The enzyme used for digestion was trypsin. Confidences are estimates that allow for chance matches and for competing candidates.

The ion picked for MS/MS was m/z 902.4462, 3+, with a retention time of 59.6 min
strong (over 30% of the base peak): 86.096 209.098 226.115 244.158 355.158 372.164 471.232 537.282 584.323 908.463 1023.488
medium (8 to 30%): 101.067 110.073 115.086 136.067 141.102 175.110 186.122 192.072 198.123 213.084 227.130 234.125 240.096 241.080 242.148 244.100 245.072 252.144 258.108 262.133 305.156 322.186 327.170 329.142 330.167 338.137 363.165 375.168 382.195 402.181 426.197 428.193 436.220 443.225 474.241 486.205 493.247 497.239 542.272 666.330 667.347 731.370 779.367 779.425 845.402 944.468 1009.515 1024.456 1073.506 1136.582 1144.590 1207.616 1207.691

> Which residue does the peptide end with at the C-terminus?
The residue is arginine (R).

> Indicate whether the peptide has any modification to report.
Yes, the peptide carries oxidation on M6.

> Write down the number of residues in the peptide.
It has 23 residues.

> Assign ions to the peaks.
- 322.186: y2 +FR
- 436.220: y3 +N
- 537.282: y4 +T
- 666.330: y5 +E
- 779.425: y6 +L
- 908.463: y7 +E
- 1023.488: y8 +D
- 1136.582: y9 +I
- 1207.616: y10 +A
- 209.098: b2 +AH
- 372.164: b3 +Y
- 471.232: b4 +V
- 584.323: b5 +L
- 731.370: b6 +M(+15.99)
- 845.402: b7 +N
- 944.468: b8 +V
- 1073.506: b9 +E
- 1144.590: b10 +A
- 305.156: y2-NH3
- 1009.515: b9-CH4SO
- 240.096: int QE-H2O
- 258.108: int QE
- 355.158: int PQE
- 363.165: int TNF
- 375.168: int LM(+15.99)N
- 426.197: int EAPQ
- 474.241: int VLM(+15.99)N
- 86.096: imm(L/I)
- 110.073: imm(H)

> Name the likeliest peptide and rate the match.
AHYVLM(+15.99)NVEAPQEAIDELETNFR 99%

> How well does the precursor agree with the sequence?
The theoretical m/z is 902.4340, which gives an error of +13.5 ppm.

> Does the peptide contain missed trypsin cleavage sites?
The peptide contains none.

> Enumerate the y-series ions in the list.
y2, y3, y4, y5, y6, y7, y8, y9 and y10.

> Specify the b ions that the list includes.
b2, b3, b4, b5, b6, b7, b8, b9 and b10.